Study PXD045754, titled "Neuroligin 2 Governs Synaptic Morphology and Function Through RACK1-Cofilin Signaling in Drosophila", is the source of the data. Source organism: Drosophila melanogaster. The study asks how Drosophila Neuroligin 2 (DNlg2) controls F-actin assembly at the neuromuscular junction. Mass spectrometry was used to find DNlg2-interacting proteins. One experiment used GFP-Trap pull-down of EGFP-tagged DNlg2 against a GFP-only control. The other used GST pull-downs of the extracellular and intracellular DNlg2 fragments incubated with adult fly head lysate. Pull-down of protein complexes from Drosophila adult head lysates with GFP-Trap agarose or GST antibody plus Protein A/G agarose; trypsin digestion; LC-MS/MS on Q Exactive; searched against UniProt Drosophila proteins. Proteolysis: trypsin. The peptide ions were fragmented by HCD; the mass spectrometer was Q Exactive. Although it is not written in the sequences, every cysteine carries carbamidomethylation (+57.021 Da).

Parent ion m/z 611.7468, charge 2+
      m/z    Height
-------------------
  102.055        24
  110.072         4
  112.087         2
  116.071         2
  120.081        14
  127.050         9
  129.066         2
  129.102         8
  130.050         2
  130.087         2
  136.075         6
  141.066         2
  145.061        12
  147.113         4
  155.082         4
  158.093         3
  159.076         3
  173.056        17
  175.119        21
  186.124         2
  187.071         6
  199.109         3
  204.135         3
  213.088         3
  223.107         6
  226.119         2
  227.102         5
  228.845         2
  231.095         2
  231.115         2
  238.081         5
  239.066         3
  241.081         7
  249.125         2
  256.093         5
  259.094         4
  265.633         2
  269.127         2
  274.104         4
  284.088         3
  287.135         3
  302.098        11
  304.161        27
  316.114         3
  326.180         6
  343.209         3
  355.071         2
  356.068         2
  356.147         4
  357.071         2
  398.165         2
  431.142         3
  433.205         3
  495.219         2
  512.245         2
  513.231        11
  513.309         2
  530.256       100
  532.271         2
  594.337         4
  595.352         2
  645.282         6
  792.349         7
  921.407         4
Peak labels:
175.119	y1 +R
304.161	y2 +E
433.205	y3 +E
530.256	y4 +P
645.282	y5 +D
792.349	y6 +F
173.056	b2 +N[+0.9840]G
302.098	b3 +E
431.142	b4 +E
158.093	y1-NH3
287.135	y2-NH3
512.245	y4-H2O
513.231	y4-NH3
284.088	b3-H2O
145.061	a2
274.104	a3
159.076	internal GE-CO
187.071	internal GE
199.109	internal PE-CO
213.088	internal DP
227.102	internal PE
241.081	internal EE-H2O
259.094	internal EE
316.114	internal GEE
356.147	internal PEE
102.055	E immonium
112.087	R-NH3 immonium
120.081	F immonium
Top hit: N[+0.9840]GEEFDPEER - high, 98%
Precursor error: +0.4 ppm
Matched intensity: 74%
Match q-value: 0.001
Protein match: Protein Obscurin (Obsc, A8DYP0)
Position in protein: 1244-1253
Protein's organism: Drosophila melanogaster
Observed mass: 1221.479 Da